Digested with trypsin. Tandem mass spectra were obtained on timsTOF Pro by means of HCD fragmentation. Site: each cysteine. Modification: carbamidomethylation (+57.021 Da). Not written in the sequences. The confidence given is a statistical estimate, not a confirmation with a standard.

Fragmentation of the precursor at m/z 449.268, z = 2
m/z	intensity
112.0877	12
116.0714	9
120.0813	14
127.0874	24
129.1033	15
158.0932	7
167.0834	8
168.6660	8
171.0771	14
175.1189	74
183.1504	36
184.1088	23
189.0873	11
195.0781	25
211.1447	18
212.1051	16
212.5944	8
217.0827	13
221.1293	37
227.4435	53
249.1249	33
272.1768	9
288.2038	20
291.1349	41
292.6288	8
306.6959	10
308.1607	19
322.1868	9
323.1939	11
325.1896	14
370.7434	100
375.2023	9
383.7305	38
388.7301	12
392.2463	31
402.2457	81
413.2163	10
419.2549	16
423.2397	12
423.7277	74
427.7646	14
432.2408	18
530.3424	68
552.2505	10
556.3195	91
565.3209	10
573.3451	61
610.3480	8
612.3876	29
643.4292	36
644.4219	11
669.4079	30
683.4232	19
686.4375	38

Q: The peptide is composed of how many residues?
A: 7 amino acid residues.

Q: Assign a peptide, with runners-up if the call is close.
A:
* NPLK[Carbamyl]NLR, probability 90%

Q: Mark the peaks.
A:
175.1189  y1 +R
288.2038  y2 +L
402.2457  y3 +N
573.3451  y4 +K[Carbamyl]
686.4375  y5 +L
392.2463  y6(2+) +P
212.1051  b2 +NP
325.1896  b3 +L
158.0932  y1-NH3
556.3195  y4-NH3
669.4079  y5-NH3
383.7305  y6-NH3(2+)
195.0781  b2-NH3
308.1607  b3-NH3
184.1088  a2
112.0877  imm(R-NH3)

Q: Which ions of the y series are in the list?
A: y1, y2, y3, y4, y5 and y6.

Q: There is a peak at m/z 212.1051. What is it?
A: The peak at m/z 212.1051 is the ion b2, which here means the first 2 residues (NP), charge 1+.

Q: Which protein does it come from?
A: Small subunit processome component 20 homolog (UTP20, O75691), residues 1146 to 1152 (not unique: other genes encoding it, 1).